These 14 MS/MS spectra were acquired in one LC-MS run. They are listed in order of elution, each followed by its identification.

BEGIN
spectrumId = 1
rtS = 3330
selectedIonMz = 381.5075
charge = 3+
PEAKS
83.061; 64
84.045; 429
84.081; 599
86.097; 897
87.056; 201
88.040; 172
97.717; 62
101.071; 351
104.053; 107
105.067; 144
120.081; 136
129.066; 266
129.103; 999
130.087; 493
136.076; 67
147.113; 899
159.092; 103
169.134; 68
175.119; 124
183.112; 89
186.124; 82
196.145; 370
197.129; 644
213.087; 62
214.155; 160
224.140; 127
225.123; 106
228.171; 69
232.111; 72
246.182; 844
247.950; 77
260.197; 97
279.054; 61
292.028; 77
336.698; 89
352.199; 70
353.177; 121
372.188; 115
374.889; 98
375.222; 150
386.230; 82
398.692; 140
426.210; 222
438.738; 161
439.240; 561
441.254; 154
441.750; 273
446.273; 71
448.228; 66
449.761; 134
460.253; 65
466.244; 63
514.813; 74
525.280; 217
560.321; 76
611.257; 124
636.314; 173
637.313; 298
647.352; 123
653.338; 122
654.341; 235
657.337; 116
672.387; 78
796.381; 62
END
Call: SC(cam)VGKEFC(cam)R
Chance of being right: 0.90
Theoretical neutral mass: 1141.5008 Da | Bonds covered: 4 of 8 | Neutral mass: 1141.501 Da | Order not fixed by the main ion series: S1-C2, G4-K5, E6-C8
Labelled peaks:
* 175.12 = y1+
* 611.26 = y4+
* 796.38 = y6+
* 398.69 = y6++
* 448.23 = y7++
* 84.05 = E-H2O immonium
* 84.08 = K-NH3 immonium
* 120.08 = F immonium

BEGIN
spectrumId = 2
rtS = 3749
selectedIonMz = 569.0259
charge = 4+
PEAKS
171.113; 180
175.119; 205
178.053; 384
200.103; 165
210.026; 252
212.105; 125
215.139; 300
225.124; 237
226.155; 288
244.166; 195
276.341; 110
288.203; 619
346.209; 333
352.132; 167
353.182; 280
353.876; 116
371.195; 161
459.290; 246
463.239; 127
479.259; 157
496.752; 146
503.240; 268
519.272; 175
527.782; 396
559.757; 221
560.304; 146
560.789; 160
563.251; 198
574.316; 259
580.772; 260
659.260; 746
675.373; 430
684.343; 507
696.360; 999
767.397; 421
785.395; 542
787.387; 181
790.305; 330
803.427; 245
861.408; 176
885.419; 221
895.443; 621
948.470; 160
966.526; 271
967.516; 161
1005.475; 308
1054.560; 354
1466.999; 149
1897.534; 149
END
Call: KNEGDDMPKQQAQQTDIAQK
Chance of being right: 0.90
Theoretical neutral mass: 2272.0754 Da | Bonds covered: 7 of 19 | Neutral mass: 2272.074 Da | Order not fixed by the main ion series: K1-D6, P8-Q13, A18-K20
Labelled peaks:
* 346.21 = y3+
* 459.29 = y4+
* 574.32 = y5+
* 675.37 = y6+
* 803.43 = y7+
* 659.26 = b6+
* 790.31 = b7+
* 563.25 = b10-H2O++

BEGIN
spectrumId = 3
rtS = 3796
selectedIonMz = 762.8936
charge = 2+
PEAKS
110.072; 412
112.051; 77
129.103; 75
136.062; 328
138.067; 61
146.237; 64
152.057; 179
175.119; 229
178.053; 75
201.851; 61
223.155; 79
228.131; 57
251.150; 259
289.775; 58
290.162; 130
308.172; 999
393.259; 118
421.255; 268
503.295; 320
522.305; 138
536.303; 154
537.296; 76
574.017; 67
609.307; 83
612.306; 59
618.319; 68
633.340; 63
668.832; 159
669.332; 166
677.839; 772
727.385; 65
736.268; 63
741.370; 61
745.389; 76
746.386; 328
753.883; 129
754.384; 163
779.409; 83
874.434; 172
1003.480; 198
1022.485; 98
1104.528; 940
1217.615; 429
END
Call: AVHLTEQGADKAER
Chance of being right: 0.99
Theoretical neutral mass: 1523.7692 Da | Bonds covered: 10 of 13 | Source protein: Protein translocase subunit SecA 1 (secA1, Q99VM2) | Neutral mass: 1523.773 Da | Order not fixed by the main ion series: G8-A9, K11-E13
Labelled peaks:
* 175.12 = y1+
* 503.30 = y4+
* 618.32 = y5+
* 746.39 = y7+
* 874.43 = y8+
* 1003.48 = y9+
* 1104.53 = y10+
* 1217.62 = y11+
* 609.31 = y11++
* 677.84 = y12++
* 727.39 = y13++
* 308.17 = b3+
* 421.26 = b4+
* 522.31 = b5+
* 779.41 = b7+
* 1022.49 = b10+
* 668.83 = y12-H2O++
* 669.33 = y12-NH3++
* 290.16 = b3-H2O+
* 633.34 = b6-H2O+
* 393.26 = a4+
* 753.88 = p-H2O++
* 754.38 = p-NH3++
* 223.16 = HL-CO internal
* 251.15 = HL internal
* 110.07 = H immonium

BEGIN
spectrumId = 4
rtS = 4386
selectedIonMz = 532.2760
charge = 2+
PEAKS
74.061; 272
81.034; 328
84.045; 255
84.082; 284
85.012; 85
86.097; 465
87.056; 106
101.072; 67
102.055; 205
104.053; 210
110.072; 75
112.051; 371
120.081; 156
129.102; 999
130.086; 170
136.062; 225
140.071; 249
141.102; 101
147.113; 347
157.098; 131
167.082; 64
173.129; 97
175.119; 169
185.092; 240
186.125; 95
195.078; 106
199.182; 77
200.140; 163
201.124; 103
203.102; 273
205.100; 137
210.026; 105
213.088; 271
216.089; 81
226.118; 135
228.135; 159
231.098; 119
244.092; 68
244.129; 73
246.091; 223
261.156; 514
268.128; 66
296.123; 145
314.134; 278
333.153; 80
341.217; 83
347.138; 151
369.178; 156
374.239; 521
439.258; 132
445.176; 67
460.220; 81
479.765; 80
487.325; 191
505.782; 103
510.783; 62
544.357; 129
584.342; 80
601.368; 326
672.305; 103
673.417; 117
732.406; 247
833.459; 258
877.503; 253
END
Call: ETTMNILNK
Chance of being right: 0.99
Theoretical neutral mass: 1062.5379 Da | Bonds covered: 7 of 8 | Neutral mass: 1062.537 Da | Order not fixed by the main ion series: E1-T2
Labelled peaks:
* 147.11 = y1+
* 261.16 = y2+
* 374.24 = y3+
* 487.33 = y4+
* 601.37 = y5+
* 732.41 = y6+
* 833.46 = y7+
* 231.10 = b2+
* 129.10 = y1-H2O+
* 130.09 = y1-NH3+
* 244.13 = y2-NH3+
* 584.34 = y5-NH3+
* 213.09 = b2-H2O+
* 314.13 = b3-H2O+
* 445.18 = b4-H2O+
* 672.31 = b6-H2O+
* 102.06 = a1+
* 203.10 = a2+
* 341.22 = NIL internal
* 347.14 = TMN internal
* 460.22 = TMNI internal
* 74.06 = T immonium
* 84.05 = E-H2O immonium
* 84.08 = K-NH3 immonium
* 86.10 = L/I immonium
* 87.06 = N immonium
* 104.05 = M immonium

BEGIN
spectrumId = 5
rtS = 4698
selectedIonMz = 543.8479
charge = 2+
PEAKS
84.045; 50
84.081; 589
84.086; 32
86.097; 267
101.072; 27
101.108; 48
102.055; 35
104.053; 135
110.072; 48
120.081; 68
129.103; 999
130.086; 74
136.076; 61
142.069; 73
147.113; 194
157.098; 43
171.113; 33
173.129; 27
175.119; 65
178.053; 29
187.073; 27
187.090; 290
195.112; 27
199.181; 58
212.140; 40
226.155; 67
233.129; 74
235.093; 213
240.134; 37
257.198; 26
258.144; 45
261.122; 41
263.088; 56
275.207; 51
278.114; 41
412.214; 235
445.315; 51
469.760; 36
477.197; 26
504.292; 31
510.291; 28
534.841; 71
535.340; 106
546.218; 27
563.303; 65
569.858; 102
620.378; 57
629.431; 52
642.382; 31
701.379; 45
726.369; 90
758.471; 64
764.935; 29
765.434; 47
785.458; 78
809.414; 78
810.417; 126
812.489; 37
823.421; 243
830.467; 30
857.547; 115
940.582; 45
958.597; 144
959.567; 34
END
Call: KTVEALGLKK
Chance of being right: 0.99
Theoretical neutral mass: 1085.6808 Da | Bonds covered: 7 of 9 | Source protein: Large ribosomal subunit protein uL30 (rpmD, P0A0F9) | Neutral mass: 1085.681 Da | Order not fixed by the main ion series: A5-L6, G7-L8
Labelled peaks:
* 147.11 = y1+
* 275.21 = y2+
* 445.32 = y4+
* 629.43 = y6+
* 758.47 = y7+
* 857.55 = y8+
* 958.60 = y9+
* 642.38 = b6+
* 812.49 = b8+
* 940.58 = b9+
* 129.10 = y1-H2O+
* 130.09 = y1-NH3+
* 257.20 = y2-H2O+
* 212.14 = b2-H2O+
* 101.11 = a1+
* 534.84 = p-H2O++
* 535.34 = p-NH3++
* 84.05 = E-H2O immonium
* 84.08 = K-NH3 immonium
* 86.10 = L/I immonium
* 102.06 = E immonium

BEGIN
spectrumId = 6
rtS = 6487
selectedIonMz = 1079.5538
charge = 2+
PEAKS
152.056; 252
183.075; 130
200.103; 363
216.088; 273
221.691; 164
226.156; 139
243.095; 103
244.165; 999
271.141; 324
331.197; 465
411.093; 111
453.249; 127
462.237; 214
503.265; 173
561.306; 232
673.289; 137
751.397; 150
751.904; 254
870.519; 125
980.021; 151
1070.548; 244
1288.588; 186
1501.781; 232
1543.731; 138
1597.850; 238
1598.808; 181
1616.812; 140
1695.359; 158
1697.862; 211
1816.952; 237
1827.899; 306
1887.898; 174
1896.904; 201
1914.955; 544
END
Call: AQAASLDSEQMRPLVVMSPK
Chance of being right: 0.99
Theoretical neutral mass: 2157.0922 Da | Bonds covered: 10 of 19 | Neutral mass: 2157.093 Da | Order not fixed by the main ion series: A1-Q2, S5-L6, S8-R12, P13-V15, P19-K20
Labelled peaks:
* 244.17 = y2+
* 331.20 = y3+
* 462.24 = y4+
* 561.31 = y5+
* 870.52 = y8+
* 1501.78 = y13+
* 751.40 = y13++
* 1616.81 = y14+
* 1816.95 = y16+
* 980.02 = y18++
* 200.10 = b2+
* 271.14 = b3+
* 1288.59 = b12+
* 1827.90 = b17+
* 1914.96 = b18+
* 226.16 = y2-H2O+
* 1598.81 = y14-H2O+
* 183.08 = b2-NH3+
* 1896.90 = b18-H2O+
* 1070.55 = p-H2O++
* 751.90 = y13++ iso1

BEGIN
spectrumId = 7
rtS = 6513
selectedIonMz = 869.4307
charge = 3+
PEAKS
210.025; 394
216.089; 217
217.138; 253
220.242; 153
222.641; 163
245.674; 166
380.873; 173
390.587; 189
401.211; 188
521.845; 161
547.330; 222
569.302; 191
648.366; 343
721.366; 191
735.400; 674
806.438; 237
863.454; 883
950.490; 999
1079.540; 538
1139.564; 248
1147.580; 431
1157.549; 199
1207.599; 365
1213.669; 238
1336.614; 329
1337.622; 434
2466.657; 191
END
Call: MIKQGYTYATIEQESGASTATISR
Chance of being right: 0.90
Theoretical neutral mass: 2605.2694 Da | Bonds covered: 11 of 23 | Neutral mass: 2605.270 Da | Order not fixed by the main ion series: M1-Y6, T7-T10, A20-R24
Labelled peaks:
* 547.33 = y5+
* 648.37 = y6+
* 735.40 = y7+
* 806.44 = y8+
* 863.45 = y9+
* 950.49 = y10+
* 1079.54 = y11+
* 1207.60 = y12+
* 1336.61 = y13+
* 721.37 = b6+
* 1157.55 = b10+
* 1139.56 = b10-H2O+
* 217.14 = a2+
* 1337.62 = y13+ iso1

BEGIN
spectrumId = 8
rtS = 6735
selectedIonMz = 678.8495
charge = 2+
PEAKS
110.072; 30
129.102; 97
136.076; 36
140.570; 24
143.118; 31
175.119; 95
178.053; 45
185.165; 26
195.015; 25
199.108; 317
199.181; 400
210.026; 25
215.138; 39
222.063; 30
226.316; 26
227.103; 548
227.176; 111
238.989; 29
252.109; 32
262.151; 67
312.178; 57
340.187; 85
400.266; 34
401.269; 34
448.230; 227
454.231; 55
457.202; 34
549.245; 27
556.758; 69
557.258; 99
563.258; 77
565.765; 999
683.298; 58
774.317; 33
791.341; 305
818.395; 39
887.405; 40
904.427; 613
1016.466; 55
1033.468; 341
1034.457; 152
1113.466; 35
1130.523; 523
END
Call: LLPELNNDWSR
Chance of being right: 0.99
Theoretical neutral mass: 1355.6834 Da | Bonds covered: 8 of 10 | Neutral mass: 1355.684 Da | Order not fixed by the main ion series: none
Labelled peaks:
* 175.12 = y1+
* 262.15 = y2+
* 448.23 = y3+
* 563.26 = y4+
* 791.34 = y6+
* 904.43 = y7+
* 1033.47 = y8+
* 1130.52 = y9+
* 565.77 = y9++
* 227.18 = b2+
* 774.32 = y6-NH3+
* 887.41 = y7-NH3+
* 556.76 = y9-H2O++
* 557.26 = y9-NH3++
* 199.18 = a2+
* 199.11 = PE-CO internal
* 227.10 = PE internal
* 340.19 = LPE internal
* 454.23 = PELN internal
* 457.20 = LNND internal
* 683.30 = PELNND internal

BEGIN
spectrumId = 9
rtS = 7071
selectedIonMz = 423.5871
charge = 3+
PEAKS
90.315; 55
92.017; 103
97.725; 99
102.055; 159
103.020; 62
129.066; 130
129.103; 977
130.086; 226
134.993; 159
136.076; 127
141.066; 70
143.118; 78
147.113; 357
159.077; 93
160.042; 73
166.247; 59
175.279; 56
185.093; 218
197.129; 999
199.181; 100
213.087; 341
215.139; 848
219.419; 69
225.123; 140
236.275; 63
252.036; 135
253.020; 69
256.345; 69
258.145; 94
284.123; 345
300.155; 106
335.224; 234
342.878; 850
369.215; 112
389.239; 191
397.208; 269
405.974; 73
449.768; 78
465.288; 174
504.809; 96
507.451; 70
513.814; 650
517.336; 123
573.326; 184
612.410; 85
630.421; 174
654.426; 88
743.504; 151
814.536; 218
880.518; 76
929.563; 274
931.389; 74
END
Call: ELPDALIKLEK
Chance of being right: 0.99
Theoretical neutral mass: 1267.7388 Da | Bonds covered: 8 of 10 | Source protein: Diacylglycerol kinase (dagK, Q99SY8) | Neutral mass: 1267.739 Da | Order not fixed by the main ion series: E1-L2, L9-E10
Labelled peaks:
* 147.11 = y1+
* 389.24 = y3+
* 517.34 = y4+
* 630.42 = y5+
* 743.50 = y6+
* 814.54 = y7+
* 929.56 = y8+
* 465.29 = y8++
* 513.81 = y9++
* 342.88 = y9+++
* 880.52 = b8+
* 129.10 = y1-H2O+
* 130.09 = y1-NH3+
* 258.15 = y2-H2O+
* 612.41 = y5-H2O+
* 504.81 = y9-H2O++
* 225.12 = b2-H2O+
* 102.06 = a1+
* 215.14 = a2+
* 284.12 = PDA internal
* 300.16 = DAL internal
* 397.21 = LPDA internal

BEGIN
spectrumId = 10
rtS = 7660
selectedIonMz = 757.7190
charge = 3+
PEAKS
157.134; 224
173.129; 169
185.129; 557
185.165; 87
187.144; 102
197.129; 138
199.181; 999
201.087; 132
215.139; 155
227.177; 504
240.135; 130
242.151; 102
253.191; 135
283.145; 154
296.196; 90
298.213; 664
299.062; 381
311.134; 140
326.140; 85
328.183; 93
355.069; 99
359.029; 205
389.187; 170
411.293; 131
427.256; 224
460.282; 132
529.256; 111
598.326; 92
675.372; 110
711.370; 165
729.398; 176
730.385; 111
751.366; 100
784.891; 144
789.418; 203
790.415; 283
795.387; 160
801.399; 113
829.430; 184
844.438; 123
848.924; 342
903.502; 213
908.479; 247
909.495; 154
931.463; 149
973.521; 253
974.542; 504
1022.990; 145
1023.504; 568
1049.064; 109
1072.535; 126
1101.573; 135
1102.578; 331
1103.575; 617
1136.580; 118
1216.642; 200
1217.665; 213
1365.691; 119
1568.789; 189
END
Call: IIANYGAGFNNIDIEYAREK
Chance of being right: 0.90
Theoretical neutral mass: 2270.1331 Da | Bonds covered: 8 of 19 | Source protein: Putative 2-hydroxyacid dehydrogenase SAV2305 (SAV2305, Q99RW8) | Neutral mass: 2270.135 Da | Order not fixed by the main ion series: N4-Y5, G6-A7, G8-N11, E15-K20
Labelled peaks:
* 795.39 = y6+
* 908.48 = y7+
* 1023.50 = y8+
* 1136.58 = y9+
* 1568.79 = y13+
* 784.89 = y13++
* 848.92 = y15++
* 1022.99 = y18++
* 227.18 = b2+
* 298.21 = b3+
* 199.18 = a2+

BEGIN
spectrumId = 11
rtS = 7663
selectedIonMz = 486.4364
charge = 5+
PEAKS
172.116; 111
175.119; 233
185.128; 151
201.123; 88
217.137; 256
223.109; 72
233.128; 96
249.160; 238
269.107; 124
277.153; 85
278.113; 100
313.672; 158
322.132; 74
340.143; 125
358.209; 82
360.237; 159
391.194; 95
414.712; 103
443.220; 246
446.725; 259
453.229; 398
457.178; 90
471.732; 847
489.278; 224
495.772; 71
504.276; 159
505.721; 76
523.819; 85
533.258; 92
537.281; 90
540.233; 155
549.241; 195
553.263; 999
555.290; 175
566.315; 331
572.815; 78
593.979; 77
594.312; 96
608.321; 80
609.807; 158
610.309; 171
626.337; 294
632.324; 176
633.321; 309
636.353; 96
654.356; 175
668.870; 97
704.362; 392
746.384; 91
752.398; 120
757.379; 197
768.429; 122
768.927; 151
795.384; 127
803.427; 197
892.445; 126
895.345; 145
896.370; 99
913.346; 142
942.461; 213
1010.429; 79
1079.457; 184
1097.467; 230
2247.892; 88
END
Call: AIVAHC(cam)EDNSLIYGGAMHEGKR
Chance of being right: 0.99
Theoretical neutral mass: 2427.1423 Da | Bonds covered: 13 of 21 | Source protein: Dihydroorotase (pyrC, P65905) | Neutral mass: 2427.146 Da | Order not fixed by the main ion series: A1-I2, V3-N9, G20-K21
Labelled peaks:
* 175.12 = y1+
* 360.24 = y3+
* 489.28 = y4+
* 626.34 = y5+
* 313.67 = y5++
* 757.38 = y6+
* 414.71 = y7++
* 443.22 = y8++
* 942.46 = y9+
* 471.73 = y9++
* 553.26 = y10++
* 609.81 = y11++
* 185.13 = b2+
* 1010.43 = b9+
* 505.72 = b9++
* 1097.47 = b10+
* 549.24 = b10++
* 608.32 = y5-H2O+
* 1079.46 = b10-H2O+
* 540.23 = b10-H2O++
* 201.12 = SL internal
* 249.16 = IY-CO internal
* 269.11 = MH internal
* 277.15 = IY internal
* 278.11 = YGG internal
* 340.14 = AMH internal
* 610.31 = y11++ iso1

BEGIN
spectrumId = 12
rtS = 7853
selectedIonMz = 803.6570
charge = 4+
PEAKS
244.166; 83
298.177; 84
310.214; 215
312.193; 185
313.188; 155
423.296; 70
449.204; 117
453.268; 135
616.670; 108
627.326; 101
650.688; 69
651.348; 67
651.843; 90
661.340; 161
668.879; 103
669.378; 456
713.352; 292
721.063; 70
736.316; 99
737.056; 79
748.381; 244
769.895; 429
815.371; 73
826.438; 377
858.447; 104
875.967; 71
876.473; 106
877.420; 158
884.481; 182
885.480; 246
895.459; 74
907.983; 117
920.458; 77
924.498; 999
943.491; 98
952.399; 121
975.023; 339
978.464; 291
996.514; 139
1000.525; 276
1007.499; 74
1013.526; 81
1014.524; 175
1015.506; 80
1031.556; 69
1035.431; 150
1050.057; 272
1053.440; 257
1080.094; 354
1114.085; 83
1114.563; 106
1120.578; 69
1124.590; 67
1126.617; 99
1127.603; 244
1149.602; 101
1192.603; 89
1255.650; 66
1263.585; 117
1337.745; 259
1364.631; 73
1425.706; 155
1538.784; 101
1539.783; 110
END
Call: LGYDTGESETPITPVIIGDEKTTQEFSKR
Chance of being right: 0.99
Theoretical neutral mass: 3210.5932 Da | Bonds covered: 15 of 28 | Source protein: Putative pyridoxal phosphate-dependent acyltransferase (SAV0550, P60121) | Neutral mass: 3210.599 Da | Order not fixed by the main ion series: L1-D4, T5-E7, S8-E9, G18-D19, T23-R29
Labelled peaks:
* 895.46 = y7+
* 996.51 = y8+
* 1124.59 = y9+
* 627.33 = y10++
* 1425.71 = y12+
* 713.35 = y12++
* 1538.78 = y13+
* 769.90 = y13++
* 826.44 = y14++
* 875.97 = y15++
* 924.50 = y16++
* 616.67 = y16+++
* 975.02 = y17++
* 1031.56 = y18++
* 1080.09 = y19++
* 449.20 = b4+
* 736.32 = b7+
* 952.40 = b9+
* 1053.44 = b10+
* 1263.59 = b12+
* 1364.63 = b13+
* 1035.43 = b10-H2O+
* 298.18 = TPV internal
* 310.21 = PVI internal
* 312.19 = TPI internal
* 423.30 = PVII internal
* 876.47 = y15++ iso1
* 1539.78 = y13+ iso1
Apparently also in the isolation window: VLDNGQHLELVTITESGGQFPR, 3+, precursor 804.09. Ions: y6+ 661.34, y8+ 877.42, y9+ 978.46, y11+ 1192.60

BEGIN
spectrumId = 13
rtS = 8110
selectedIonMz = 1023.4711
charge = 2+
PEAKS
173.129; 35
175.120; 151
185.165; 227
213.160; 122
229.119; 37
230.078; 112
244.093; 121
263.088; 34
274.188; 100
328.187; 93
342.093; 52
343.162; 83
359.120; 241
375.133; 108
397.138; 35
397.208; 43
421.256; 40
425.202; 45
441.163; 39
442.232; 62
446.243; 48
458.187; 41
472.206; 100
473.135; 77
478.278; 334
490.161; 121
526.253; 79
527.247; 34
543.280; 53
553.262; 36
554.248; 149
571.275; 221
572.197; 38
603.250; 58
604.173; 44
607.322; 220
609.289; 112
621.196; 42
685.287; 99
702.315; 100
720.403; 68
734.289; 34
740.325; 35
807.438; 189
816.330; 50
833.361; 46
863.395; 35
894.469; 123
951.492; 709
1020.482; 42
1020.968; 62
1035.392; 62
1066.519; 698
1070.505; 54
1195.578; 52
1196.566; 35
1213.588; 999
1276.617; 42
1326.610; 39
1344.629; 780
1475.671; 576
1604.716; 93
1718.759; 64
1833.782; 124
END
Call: VLDNEMMFDGSSIEGFVR
Chance of being right: 0.99
Theoretical neutral mass: 2044.9234 Da | Bonds covered: 16 of 17 | Neutral mass: 2044.928 Da | Order not fixed by the main ion series: V1-L2
Labelled peaks:
* 175.12 = y1+
* 274.19 = y2+
* 421.26 = y3+
* 478.28 = y4+
* 607.32 = y5+
* 720.40 = y6+
* 807.44 = y7+
* 894.47 = y8+
* 951.49 = y9+
* 1066.52 = y10+
* 1213.59 = y11+
* 1344.63 = y12+
* 1475.67 = y13+
* 1604.72 = y14+
* 1718.76 = y15+
* 1833.78 = y16+
* 213.16 = b2+
* 328.19 = b3+
* 442.23 = b4+
* 571.28 = b5+
* 702.32 = b6+
* 833.36 = b7+
* 1195.58 = y11-H2O+
* 1196.57 = y11-NH3+
* 1326.61 = y12-H2O+
* 425.20 = b4-NH3+
* 553.26 = b5-H2O+
* 554.25 = b5-NH3+
* 685.29 = b6-NH3+
* 816.33 = b7-NH3+
* 185.17 = a2+
* 543.28 = a5+
* 229.12 = LD internal
* 230.08 = DN internal
* 244.09 = NE internal
* 263.09 = MM internal
* 343.16 = LDN internal
* 359.12 = DNE internal
* 375.13 = NEM internal
* 472.21 = LDNE internal
* 490.16 = DNEM internal

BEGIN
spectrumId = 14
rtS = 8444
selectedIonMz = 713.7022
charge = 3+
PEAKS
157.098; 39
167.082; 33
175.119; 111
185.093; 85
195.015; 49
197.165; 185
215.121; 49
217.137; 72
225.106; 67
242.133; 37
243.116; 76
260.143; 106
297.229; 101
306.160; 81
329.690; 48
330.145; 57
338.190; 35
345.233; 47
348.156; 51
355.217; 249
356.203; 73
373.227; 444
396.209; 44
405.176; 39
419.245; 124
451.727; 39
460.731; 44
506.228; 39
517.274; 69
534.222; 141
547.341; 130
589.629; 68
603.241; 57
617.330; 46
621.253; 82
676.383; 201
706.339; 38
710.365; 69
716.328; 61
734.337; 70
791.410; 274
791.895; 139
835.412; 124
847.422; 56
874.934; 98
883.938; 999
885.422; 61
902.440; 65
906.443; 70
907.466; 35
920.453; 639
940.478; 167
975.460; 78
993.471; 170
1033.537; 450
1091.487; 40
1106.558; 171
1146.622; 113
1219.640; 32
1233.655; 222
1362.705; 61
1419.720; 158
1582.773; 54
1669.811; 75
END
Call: KMIPSYGESLIEDEKLMR
Chance of being right: 0.99
Theoretical neutral mass: 2138.0752 Da | Bonds covered: 16 of 17 | Source protein: Probable malate:quinone oxidoreductase 2 (mqo2, P65424) | Neutral mass: 2138.085 Da | Order not fixed by the main ion series: K1-M2
Labelled peaks:
* 175.12 = y1+
* 306.16 = y2+
* 419.25 = y3+
* 547.34 = y4+
* 676.38 = y5+
* 791.41 = y6+
* 396.21 = y6++
* 920.45 = y7+
* 460.73 = y7++
* 1033.54 = y8+
* 517.27 = y8++
* 1146.62 = y9+
* 1233.66 = y10+
* 617.33 = y10++
* 1362.71 = y11+
* 1419.72 = y12+
* 710.37 = y12++
* 1582.77 = y13+
* 791.90 = y13++
* 1669.81 = y14+
* 835.41 = y14++
* 883.94 = y15++
* 589.63 = y15+++
* 940.48 = y16++
* 260.14 = b2+
* 373.23 = b3+
* 906.44 = b8+
* 993.47 = b9+
* 1106.56 = b10+
* 1219.64 = b11+
* 329.69 = y5-H2O++
* 902.44 = y7-H2O+
* 451.73 = y7-H2O++
* 874.93 = y15-H2O++
* 242.13 = b2-H2O+
* 243.12 = b2-NH3+
* 355.22 = b3-H2O+
* 356.20 = b3-NH3+
* 975.46 = b9-H2O+
* 345.23 = a3+
* 157.10 = PS-CO internal
* 167.08 = PS-H2O internal
* 185.09 = PS internal
* 330.15 = PSY-H2O internal
* 348.16 = PSY internal
* 405.18 = PSYG internal
* 534.22 = PSYGE internal
* 621.25 = PSYGES internal

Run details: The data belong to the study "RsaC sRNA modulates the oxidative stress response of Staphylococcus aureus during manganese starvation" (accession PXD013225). The biological material was derived from Staphylococcus aureus. Sample details: material: cytoplasmic proteins; method: label-free nanoLC-MS/MS. The enzyme used for digestion was trypsin.